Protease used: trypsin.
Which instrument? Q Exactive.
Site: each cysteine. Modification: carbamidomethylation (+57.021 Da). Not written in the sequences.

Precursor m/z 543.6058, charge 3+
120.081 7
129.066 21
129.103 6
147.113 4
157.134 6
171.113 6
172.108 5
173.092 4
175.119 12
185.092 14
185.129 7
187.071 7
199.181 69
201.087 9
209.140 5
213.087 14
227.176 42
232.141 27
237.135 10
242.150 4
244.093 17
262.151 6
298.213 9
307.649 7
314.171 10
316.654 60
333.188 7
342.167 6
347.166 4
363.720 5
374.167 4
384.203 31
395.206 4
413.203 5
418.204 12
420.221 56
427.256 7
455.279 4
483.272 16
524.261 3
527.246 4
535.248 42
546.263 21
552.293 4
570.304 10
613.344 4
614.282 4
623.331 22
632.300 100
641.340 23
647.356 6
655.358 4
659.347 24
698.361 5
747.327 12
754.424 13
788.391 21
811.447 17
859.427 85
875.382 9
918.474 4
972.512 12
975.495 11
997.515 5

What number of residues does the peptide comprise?
Its length is 16 residues.

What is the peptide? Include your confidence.
1) FVHVSAIGADPDSASR 99%

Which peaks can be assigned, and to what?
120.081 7 F immonium
129.066 21 internal GA
129.103 6 ?
147.113 4 ?
157.134 6 internal AI-CO
171.113 6 internal IG
172.108 5 ?
173.092 4 ?
175.119 12 y1
185.092 14 internal DP-CO
185.129 7 internal AI
187.071 7 internal AD
199.181 69 ?
201.087 9 ?
209.140 5 internal VH-CO
213.087 14 internal DP
227.176 42 ?
232.141 27 ?
237.135 10 internal VH
242.150 4 internal AIG
244.093 17 internal GAD
262.151 6 y2
298.213 9 ?
307.649 7 y6-H2O++
314.171 10 ?
316.654 60 y6++
333.188 7 y3
342.167 6 ?
347.166 4 ?
363.720 5 ?
374.167 4 y7++
384.203 31 b3
395.206 4 internal HVSA
413.203 5 ?
418.204 12 ?
420.221 56 y4
427.256 7 ?
455.279 4 a4
483.272 16 b4
524.261 3 ?
527.246 4 ?
535.248 42 y5
546.263 21 ?
552.293 4 b5-H2O
570.304 10 b5
613.344 4 a6
614.282 4 ?
623.331 22 b6-H2O
632.300 100 y6
641.340 23 b6
647.356 6 ?
655.358 4 ?
659.347 24 ?
698.361 5 ?
747.327 12 y7
754.424 13 b7
788.391 21 ?
811.447 17 b8
859.427 85 ?
875.382 9 y9
918.474 4 ?
972.512 12 ?
975.495 11 ?
997.515 5 b10
Likely co-fragmented peptide: ILAELQADGR, 2+, precursor 543.30. Ions: 227.176 -> b2, 232.141 -> y2, 298.213 -> b3, 347.166 -> y3, 418.204 -> y4, 427.256 -> b4, 546.263 -> y5, 659.347 -> y6, 788.391 -> y7, 859.427 -> y8, 972.512 -> y9